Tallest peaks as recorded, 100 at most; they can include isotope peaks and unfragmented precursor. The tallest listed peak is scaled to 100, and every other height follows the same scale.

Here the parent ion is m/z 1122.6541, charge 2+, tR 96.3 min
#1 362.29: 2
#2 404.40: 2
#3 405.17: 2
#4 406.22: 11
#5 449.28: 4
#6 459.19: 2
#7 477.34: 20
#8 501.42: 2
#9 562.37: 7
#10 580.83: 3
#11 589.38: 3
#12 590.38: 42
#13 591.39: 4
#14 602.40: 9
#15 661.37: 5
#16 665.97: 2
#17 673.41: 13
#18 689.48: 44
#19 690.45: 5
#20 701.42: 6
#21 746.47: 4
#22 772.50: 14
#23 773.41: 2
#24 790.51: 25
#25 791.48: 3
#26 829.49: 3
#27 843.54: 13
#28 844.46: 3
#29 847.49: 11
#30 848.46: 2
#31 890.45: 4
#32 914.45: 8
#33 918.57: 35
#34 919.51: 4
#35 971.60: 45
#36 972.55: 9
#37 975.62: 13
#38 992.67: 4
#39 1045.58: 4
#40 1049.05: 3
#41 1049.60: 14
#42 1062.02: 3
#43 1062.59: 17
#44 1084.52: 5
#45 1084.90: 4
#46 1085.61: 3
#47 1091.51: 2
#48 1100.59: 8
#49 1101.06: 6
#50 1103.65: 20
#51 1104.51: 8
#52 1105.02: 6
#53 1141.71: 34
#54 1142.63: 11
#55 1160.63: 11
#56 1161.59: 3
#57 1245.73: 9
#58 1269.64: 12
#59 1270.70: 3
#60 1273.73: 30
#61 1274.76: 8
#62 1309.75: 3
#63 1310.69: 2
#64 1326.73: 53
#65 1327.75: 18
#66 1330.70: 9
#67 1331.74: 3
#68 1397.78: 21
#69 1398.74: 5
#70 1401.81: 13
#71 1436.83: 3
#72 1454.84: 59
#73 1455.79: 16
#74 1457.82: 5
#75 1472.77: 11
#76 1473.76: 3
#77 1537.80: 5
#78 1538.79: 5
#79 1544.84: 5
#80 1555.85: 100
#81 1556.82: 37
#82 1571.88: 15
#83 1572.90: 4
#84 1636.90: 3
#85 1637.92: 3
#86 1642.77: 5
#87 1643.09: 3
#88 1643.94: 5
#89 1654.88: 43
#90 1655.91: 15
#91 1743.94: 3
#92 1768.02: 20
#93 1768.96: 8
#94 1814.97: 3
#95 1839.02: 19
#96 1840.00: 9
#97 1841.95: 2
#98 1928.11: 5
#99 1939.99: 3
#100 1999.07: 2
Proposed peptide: [TMTpro]-TALVTGAGQGIGAAVATALAAR (99%)
Mods: a TMTpro tag on the N-terminus | Precursor error: +0.6 ppm | Matched intensity: 85% | Bond coverage: 20 of 21 | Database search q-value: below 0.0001 | Taxon: Streptomyces formicae | Measured neutral mass: 2243.294 Da
Fragment matches: [(406.22, "b1"), (449.28, "a2"), (477.34, "b2"), (501.42, "y5"), (562.37, "a3"), (590.38, "b3"), (591.39, "b3 isotope"), (602.40, "y6"), (673.41, "y7"), (689.48, "b4"), (690.45, "b4 isotope"), (772.50, "y8 or b5-H2O"), (790.51, "b5"), (791.48, "b5 isotope"), (829.49, "b6-H2O"), (843.54, "y9"), (844.46, "y9 isotope"), (847.49, "b6"), (848.46, "b6 isotope"), (914.45, "y10"), (918.57, "b7"), (919.51, "b7 isotope"), (971.60, "y11"), (972.55, "y11 isotope"), (975.62, "b8"), (1103.65, "b9"), (1104.51, "b9 isotope"), (1141.71, "y13"), (1160.63, "b10"), (1161.59, "b10 isotope"), (1245.73, "a11"), (1269.64, "y14"), (1270.70, "y14 isotope"), (1273.73, "b11"), (1274.76, "b11 isotope"), (1309.75, "y15-NH3"), (1310.69, "y15-NH3 isotope"), (1326.73, "y15"), (1327.75, "y15 isotope"), (1330.70, "b12"), (1331.74, "b12 isotope"), (1397.78, "y16"), (1398.74, "y16 isotope"), (1401.81, "b13"), (1436.83, "y17-H2O"), (1454.84, "y17"), (1472.77, "b14"), (1473.76, "b14 isotope"), (1537.80, "y18-H2O"), (1555.85, "y18"), (1556.82, "y18 isotope"), (1571.88, "b15"), (1572.90, "b15 isotope"), (1636.90, "y19-H2O"), (1643.09, "b16"), (1654.88, "y19"), (1655.91, "y19 isotope"), (1743.94, "b17"), (1768.02, "y20"), (1768.96, "y20 isotope"), (1814.97, "b18"), (1839.02, "y21"), (1840.00, "y21 isotope"), (1928.11, "b19"), (1999.07, "b20")]

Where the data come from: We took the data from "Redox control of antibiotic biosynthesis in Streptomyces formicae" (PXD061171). The sample comes from Streptomyces formicae. The sample: material: whole-cell biomass; medium: SFM agar; time: 5 days growth. Protease: trypsin. Instrument and fragmentation method: Orbitrap Eclipse, CID. MS2 resolution: low (0.5 m/z tolerance).